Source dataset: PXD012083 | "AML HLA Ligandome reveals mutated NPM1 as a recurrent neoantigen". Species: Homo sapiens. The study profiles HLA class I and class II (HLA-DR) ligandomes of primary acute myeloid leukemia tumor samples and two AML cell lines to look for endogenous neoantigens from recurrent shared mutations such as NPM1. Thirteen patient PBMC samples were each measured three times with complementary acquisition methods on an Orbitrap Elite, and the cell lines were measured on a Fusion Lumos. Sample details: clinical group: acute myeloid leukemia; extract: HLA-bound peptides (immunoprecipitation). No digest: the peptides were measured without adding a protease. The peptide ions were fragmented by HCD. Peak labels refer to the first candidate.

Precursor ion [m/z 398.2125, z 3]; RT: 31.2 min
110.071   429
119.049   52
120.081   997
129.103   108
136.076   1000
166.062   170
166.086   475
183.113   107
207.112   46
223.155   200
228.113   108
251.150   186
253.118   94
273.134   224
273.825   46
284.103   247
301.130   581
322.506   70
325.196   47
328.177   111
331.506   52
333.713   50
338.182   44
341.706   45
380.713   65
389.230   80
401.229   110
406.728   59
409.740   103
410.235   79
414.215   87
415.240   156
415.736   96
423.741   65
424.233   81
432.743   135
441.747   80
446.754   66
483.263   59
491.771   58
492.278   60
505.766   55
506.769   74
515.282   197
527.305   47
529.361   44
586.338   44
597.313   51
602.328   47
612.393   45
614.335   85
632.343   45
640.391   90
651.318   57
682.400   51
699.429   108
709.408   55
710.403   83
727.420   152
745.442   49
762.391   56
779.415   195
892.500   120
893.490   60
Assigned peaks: Imm-H at 110.071, Imm-F at 120.081, Imm-Y at 136.076, y(1) at 166.086, internal HL-28 at 223.155, internal HL at 251.150, y(2) at 253.118, a(2) at 273.134, b(2) at 301.130, b(6)^2+ at 406.728, b(3) at 414.215, y(7)^2+ at 446.754, b(8)-17^2+ at 505.766, y(8)-17^2+ at 506.769, y(8)^2+ at 515.282, internal KRNQ at 527.305, y(5) at 651.318, y(6)-17 at 762.391, y(6) at 779.415, y(7) at 892.500
Call: YHLKRNQSF
Confidence in the match: 99%
Calculated mass: 1191.6149 Da; Precursor mass error: +0.7 ppm; Intensity explained: 59%; Cleavages seen: 7 of 8; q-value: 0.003; Protein: Large ribosomal subunit protein uL15 (RPL27A, P46776); Position in protein: 61-69; Protein's organism: Homo sapiens; Neutral mass: 1191.616 Da; Order not shown by the fragments: R5-N6